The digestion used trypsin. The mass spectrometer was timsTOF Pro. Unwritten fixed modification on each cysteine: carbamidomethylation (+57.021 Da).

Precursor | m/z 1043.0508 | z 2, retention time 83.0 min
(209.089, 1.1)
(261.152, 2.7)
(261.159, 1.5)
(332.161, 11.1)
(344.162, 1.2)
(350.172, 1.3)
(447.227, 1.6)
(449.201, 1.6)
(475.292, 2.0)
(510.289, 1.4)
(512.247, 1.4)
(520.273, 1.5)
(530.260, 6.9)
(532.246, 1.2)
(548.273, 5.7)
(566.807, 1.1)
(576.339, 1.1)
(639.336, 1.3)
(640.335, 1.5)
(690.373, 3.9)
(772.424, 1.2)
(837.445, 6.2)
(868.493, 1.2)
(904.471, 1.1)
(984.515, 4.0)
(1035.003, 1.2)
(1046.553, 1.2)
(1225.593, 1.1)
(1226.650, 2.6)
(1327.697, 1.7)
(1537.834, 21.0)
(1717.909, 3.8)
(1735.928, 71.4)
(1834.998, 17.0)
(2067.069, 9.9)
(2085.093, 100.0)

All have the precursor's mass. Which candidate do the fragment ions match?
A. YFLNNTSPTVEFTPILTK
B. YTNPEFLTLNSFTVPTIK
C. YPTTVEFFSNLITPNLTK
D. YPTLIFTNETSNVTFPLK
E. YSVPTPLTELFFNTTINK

Choose E, YSVPTPLTELFFNTTINK.

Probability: 0.99
Peak labels:
261.16	y2
475.29	y4
576.34	y5
690.37	y6
837.45	y7
984.52	y8
1226.65	y10
1327.70	y11
1537.83	y13
1735.93	y15
1835.00	y16
350.17	b3
447.23	b4
548.27	b5
1717.91	y15-H2O
332.16	b3-H2O
530.26	b5-H2O
2085.09	p
639.34	internal PTPLTE